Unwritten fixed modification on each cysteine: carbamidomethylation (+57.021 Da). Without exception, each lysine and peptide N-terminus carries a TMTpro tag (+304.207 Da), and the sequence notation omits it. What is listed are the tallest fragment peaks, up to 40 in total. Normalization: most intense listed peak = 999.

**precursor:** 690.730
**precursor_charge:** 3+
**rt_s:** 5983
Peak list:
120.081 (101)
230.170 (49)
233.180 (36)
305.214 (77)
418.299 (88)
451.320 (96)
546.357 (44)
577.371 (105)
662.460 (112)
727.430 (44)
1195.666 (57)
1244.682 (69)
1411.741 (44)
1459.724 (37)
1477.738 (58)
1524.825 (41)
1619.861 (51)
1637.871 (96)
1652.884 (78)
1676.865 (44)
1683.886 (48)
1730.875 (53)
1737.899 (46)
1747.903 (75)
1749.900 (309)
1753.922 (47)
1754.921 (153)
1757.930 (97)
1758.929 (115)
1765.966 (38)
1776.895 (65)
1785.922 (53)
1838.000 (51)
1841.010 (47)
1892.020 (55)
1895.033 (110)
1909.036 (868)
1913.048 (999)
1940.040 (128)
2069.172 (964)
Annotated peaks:
- 451.320: y1
- 727.430: y3
- 1411.741: y9
- 1524.825: y10
- 1652.884: y11
- 418.299: b1
- 546.357: b2
- 1244.682: b8
- 1619.861: b11
- 120.081: immonium F
- 305.214: tag ion
Proposed peptide: LQLSEFVTVFEK + a sodium ion in place of a proton (+21.982 Da) (site open) (40%); else something else (60%)

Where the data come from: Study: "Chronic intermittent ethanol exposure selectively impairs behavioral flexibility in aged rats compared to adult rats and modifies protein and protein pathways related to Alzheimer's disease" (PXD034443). The sample was prepared from Rattus norvegicus. The sample: material: hippocampus; time: aged (70 weeks old at start); tmt mix: ethanol gavage and water gavage rats; fraction: 14. The enzyme used for digestion was trypsin. Data acquired on Q Exactive HF.